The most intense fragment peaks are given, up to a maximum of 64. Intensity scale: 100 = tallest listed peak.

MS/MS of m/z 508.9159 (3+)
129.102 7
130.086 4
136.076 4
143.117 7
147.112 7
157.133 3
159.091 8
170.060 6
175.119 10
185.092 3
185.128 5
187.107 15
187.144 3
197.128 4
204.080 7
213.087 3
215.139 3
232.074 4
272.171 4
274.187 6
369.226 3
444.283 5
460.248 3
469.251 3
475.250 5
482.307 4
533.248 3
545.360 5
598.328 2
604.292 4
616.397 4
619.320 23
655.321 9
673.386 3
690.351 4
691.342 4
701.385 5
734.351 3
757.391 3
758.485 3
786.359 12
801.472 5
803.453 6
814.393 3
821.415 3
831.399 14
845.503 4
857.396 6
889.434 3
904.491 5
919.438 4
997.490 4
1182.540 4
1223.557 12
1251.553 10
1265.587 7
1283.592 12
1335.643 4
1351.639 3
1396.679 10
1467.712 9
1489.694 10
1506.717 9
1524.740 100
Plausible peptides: {"GALTGQLGLSEGEVR and a calcium ion in place of two protons (+37.947 Da), position not fixed by the fragments": "90%"}
Fragment matches: 1524.740 = parent, 1223.557 = a13, 1283.592 = y12, 1396.679 = y13, 175.119 = y1, 1251.553 = b13, 1467.712 = y14, 1265.587 = y12-H2O, 274.187 = y2, 1182.540 = y11, 460.248 = y4

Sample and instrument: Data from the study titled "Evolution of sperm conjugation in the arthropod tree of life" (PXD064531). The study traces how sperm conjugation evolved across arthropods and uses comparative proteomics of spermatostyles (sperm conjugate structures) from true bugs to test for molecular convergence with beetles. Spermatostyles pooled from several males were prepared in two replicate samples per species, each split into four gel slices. The protein sample was treated with trypsin for digestion. Recorded on Orbitrap Fusion Lumos.